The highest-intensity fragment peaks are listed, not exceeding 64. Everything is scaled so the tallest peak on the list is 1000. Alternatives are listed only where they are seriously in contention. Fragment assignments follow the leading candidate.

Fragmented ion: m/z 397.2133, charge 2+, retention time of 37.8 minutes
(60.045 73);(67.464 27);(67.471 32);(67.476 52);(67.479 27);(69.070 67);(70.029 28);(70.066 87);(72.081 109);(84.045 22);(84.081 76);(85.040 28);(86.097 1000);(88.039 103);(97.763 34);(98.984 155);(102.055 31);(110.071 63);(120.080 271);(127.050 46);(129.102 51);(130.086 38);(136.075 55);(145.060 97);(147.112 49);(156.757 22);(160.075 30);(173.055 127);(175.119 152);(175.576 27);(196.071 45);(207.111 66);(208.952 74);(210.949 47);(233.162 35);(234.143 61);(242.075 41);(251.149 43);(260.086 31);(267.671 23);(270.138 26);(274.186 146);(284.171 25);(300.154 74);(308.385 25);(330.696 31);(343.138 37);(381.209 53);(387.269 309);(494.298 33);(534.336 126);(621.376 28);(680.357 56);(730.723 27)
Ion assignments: 175.119 [y1]; 274.186 [y2]; 387.269 [y3]; 534.336 [y4]; 267.671 [y4(2+)]; 621.376 [y5]; 173.055 [b2]; 260.086 [b3]; 330.696 [y6-H2O(2+)]; 242.075 [b3-H2O]; 88.039 [a1]; 145.060 [a2]; 60.045 [S immonium]; 72.081 [V immonium]; 86.097 [L/I immonium]; 120.080 [F immonium]
Peptide candidates:
1. DGSFLVR (prob. 0.98)
Mods: none; Chemical formula: C35H56N10O11; Theoretical neutral mass: 792.4130 Da; Matched intensity: 60%; Backbone bonds with an ion: 5 of 6; Neutral mass: 792.412 Da; Residues whose order the peaks leave open: D1-G2

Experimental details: Sample species: Homo sapiens. The study asks which intracellular pathways PD1 engagement targets in primary human T cells, using phosphoproteomics and PKCθ co-immunoprecipitation. These runs are PKCθ immunoprecipitates from CD4 T cells triggered with TCR-stimulatory beads carrying PDL1 (PD1 triggering) or a control protein (TACI). Sample conditions: material: primary CD4 T cells; extract: anti-PKCθ immunoprecipitation. Digested with trypsin.